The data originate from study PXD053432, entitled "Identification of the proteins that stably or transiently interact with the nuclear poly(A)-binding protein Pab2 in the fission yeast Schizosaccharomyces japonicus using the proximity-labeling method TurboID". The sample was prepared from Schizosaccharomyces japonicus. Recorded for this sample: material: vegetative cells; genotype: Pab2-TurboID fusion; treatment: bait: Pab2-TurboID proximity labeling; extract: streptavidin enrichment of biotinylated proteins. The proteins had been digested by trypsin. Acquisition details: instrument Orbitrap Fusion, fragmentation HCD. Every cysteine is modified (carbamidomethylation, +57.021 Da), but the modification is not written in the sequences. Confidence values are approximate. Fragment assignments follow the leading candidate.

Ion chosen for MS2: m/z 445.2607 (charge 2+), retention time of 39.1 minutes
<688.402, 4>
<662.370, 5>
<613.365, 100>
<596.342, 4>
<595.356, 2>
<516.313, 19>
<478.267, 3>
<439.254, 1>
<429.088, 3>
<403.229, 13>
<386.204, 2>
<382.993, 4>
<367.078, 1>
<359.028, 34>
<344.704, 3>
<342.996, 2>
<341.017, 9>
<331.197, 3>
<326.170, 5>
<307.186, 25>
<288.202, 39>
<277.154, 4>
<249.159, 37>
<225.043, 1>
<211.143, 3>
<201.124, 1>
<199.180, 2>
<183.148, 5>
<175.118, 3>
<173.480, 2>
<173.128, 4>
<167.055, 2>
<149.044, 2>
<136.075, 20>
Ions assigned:
  175.118 y_1
  288.202 y_2
  403.229 y_3
  516.313 y_4
  613.365 y_5
  307.186 y_5(2+)
  277.154 b_2
  386.204 y_3-NH3
  595.356 y_5-H2O
  596.342 y_5-NH3
  249.159 a_2
  183.148 IP-CO internal
  211.143 IP internal
  326.170 PLD internal
  439.254 IPLD internal
  136.075 imm(Y)
Proposed sequence: YIPLDLR
How sure: secure
Monoisotopic mass: 888.5069 Da | Mass error: -0.1 ppm | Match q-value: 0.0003 | Source protein: 60S ribosomal protein L35 (rpl35, B6JWH3)